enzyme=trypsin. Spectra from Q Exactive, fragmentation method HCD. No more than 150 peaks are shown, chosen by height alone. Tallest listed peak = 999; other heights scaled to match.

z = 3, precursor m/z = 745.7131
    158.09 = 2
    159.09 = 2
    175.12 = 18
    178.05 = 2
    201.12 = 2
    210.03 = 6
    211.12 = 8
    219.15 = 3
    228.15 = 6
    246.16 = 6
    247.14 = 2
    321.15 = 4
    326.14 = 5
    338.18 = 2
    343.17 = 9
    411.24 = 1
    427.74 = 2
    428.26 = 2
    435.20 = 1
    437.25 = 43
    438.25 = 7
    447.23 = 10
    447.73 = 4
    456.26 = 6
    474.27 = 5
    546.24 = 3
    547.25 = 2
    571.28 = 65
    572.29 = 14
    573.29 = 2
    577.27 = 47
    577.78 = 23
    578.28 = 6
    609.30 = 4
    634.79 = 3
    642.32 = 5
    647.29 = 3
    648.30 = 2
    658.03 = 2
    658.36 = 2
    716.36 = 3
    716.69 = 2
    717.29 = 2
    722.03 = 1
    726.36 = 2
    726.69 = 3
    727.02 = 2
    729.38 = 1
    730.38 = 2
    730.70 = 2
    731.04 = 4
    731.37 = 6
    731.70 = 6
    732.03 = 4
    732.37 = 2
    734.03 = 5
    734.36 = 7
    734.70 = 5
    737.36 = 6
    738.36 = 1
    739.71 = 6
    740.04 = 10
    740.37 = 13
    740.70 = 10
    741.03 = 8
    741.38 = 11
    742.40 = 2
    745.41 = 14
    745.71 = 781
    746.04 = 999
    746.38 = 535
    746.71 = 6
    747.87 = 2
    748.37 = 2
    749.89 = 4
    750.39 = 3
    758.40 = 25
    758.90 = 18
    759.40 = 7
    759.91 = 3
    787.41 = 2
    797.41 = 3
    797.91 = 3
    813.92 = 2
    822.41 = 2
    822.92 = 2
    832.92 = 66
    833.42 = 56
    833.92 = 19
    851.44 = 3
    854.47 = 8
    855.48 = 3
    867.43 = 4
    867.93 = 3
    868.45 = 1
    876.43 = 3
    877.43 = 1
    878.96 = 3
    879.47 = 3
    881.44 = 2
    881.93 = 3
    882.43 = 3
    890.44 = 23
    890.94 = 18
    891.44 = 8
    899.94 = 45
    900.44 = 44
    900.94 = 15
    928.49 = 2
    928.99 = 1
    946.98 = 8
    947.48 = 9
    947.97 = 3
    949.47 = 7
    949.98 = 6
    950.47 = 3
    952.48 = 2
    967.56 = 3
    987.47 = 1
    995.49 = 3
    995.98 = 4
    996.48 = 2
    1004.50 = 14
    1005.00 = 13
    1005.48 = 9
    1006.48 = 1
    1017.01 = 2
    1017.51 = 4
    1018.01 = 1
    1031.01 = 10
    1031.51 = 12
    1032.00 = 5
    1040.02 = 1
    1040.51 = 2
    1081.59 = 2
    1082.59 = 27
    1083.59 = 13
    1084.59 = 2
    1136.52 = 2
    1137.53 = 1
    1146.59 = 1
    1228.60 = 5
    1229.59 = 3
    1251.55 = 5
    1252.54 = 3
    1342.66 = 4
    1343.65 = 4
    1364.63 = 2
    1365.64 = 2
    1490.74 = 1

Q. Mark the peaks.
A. y1 (175.12), y2 (338.18), y3 (437.25), y5 (609.30), y6 (737.36), y7^2+ (447.23), y9^2+ (577.27), y10^2+ (634.79), y12^2+ (747.87), y13^2+ (797.41), y14^2+ (832.92), y15^2+ (890.44), y16^2+ (946.98), y17^2+ (1004.50), y18^3+ (722.03), b2 (228.15), b3 (343.17), b4 (456.26), b5 (571.28), b6 (642.32), b7 (741.38), b8 (854.47), b8^2+ (427.74), b9 (967.56), b10 (1082.59), b12 (1342.66), b13^2+ (749.89), b14^2+ (813.92), b16^2+ (899.94), b17^2+ (949.47), b18^2+ (1031.01), y1-17 (158.09), y2-17 (321.15), y7-17 (876.43), y8-17 (1005.48), y9-17 (1136.52), y10-17 (1251.55), y11-17 (1364.63), y15-18^2+ (881.44), y15-17^2+ (881.93), y17-18^2+ (995.49), b2-17 (211.12), b3-17 (326.14), a4 (428.26), precursor-18^3+ (739.71), precursor-17^3+ (740.04), precursor^3+ (745.71), y3 iso1 (438.25), y7^2+ iso1 (447.73), b5 iso1 (572.29), b5 iso2 (573.29), y9^2+ iso1 (577.78), y9^2+ iso2 (578.28), y6 iso1 (738.36), precursor-17^3+ iso1 (740.37), precursor-17^3+ iso2 (740.70), precursor-17^3+ iso3 (741.03), precursor^3+ iso1 (746.04), precursor^3+ iso2 (746.38), precursor^3+ iso3 (746.71), y12^2+ iso1 (748.37), b13^2+ iso1 (750.39), y13^2+ iso1 (797.91), y14^2+ iso1 (833.42), y14^2+ iso2 (833.92), b8 iso1 (855.48), y7-17 iso1 (877.43), y15-17^2+ iso1 (882.43), y15^2+ iso1 (890.94), y15^2+ iso2 (891.44), b16^2+ iso1 (900.44), b16^2+ iso2 (900.94), y16^2+ iso1 (947.48), b17^2+ iso1 (949.98), b17^2+ iso2 (950.47), y17-18^2+ iso1 (995.98), y17-18^2+ iso2 (996.48), y17^2+ iso1 (1005.00), y8-17 iso1 (1006.48), b18^2+ iso1 (1031.51), b10 iso1 (1083.59), b10 iso2 (1084.59), y9-17 iso1 (1137.53), y10-17 iso1 (1252.54), y11-17 iso1 (1365.64)

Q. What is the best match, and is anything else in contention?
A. ARDIN[Deamidated]AVLIDMERQGDVYR (0.99)